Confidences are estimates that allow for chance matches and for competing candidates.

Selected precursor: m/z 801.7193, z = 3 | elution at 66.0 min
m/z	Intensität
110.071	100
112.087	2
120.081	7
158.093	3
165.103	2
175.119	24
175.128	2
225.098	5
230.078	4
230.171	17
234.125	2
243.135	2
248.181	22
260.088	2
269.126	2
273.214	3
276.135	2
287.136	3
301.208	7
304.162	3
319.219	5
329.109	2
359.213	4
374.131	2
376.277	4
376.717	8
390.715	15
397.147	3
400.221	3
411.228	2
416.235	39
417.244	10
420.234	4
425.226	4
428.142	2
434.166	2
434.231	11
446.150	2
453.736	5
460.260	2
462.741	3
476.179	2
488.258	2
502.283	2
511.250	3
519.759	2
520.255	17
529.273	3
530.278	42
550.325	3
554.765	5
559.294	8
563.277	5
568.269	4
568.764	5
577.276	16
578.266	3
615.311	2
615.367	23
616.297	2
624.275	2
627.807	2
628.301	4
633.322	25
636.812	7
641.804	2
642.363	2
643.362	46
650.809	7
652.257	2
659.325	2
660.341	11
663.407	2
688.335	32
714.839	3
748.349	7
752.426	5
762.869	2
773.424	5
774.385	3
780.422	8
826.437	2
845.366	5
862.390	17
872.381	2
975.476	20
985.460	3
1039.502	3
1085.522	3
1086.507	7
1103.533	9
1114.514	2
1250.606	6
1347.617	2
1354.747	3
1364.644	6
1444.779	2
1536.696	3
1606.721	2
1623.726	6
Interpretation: [TMT6plex]-AN[Deamidated]NLHSGDNFQLNDSEIER
Confidence: high
Formula: C97[13C]4H156N29[15N]O38
Theoretical neutral mass: 2402.1301 Da
Mass error: +2.5 ppm
Matched intensity: 77%
Cleavages seen: 17 of 18
Source protein: Oxysterol-binding protein-related protein 8 (OSBPL8, Q9BZF1)
Taxon: Homo sapiens
Precursor neutral mass: 2402.136 Da
Interpreted peaks: H immonium at 110.071, R-NH3 immonium at 112.087, F immonium at 120.081, y1-NH3 at 158.093, y1 at 175.119, HS internal at 225.098, N[Deamidated]N internal at 230.078, intact tag at 230.171, EI internal at 243.135, SGD internal at 260.088, a1 at 273.214, FQ internal at 276.135, y2-NH3 at 287.136, b1 at 301.208, y2 at 304.162, SGDN internal at 374.131, b5 2+ at 390.715, HSGD internal at 397.147, y3-NH3 at 400.221, b2 at 416.235, y3 at 417.244, b6-H2O 2+ at 425.226, GDNF internal at 434.166, b6 2+ at 434.231, NDSE internal at 446.150, b7-H2O 2+ at 453.736, b7 2+ at 462.741, a3 at 502.283, b8-H2O 2+ at 511.250, b8 2+ at 520.255, b3 at 530.278, b9-H2O 2+ at 568.269, b9-NH3 2+ at 568.764, b9 2+ at 577.276, y5-H2O at 615.311, a4 at 615.367, y5-NH3 at 616.297, y5 at 633.322, b10-H2O 2+ at 641.804, b4 at 643.362, b10 2+ at 650.809, b11 2+ at 714.839, y6 at 748.349, a5 at 752.426, b12-NH3 2+ at 762.869, b5 at 780.422, y7-NH3 at 845.366, y7 at 862.390, y15-NH3 2+ at 872.381, y8 at 975.476, y17-H2O 2+ at 985.460, b8 at 1039.502, y9-H2O at 1085.522, y9-NH3 at 1086.507, y9 at 1103.533, y10 at 1250.606, y11-NH3 at 1347.617, y11 at 1364.644, y13 at 1536.696, y14 at 1623.726

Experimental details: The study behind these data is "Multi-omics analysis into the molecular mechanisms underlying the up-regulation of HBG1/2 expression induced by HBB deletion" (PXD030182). The sample was obtained from Homo sapiens. The study asks how homozygous knockout of HBB in the human erythroid progenitor cell line HUDEP2 leads to up-regulation of HBG1/2 (fetal globin). Wild-type and HBB-knockout cells (three biological replicates each) were compared by ATAC-seq, RNA-seq, TMT-labelled proteomics and TiO2-enriched phosphoproteomics. Proteins were cut into peptides with trypsin. Acquisition details: instrument LTQ Orbitrap, fragmentation HCD.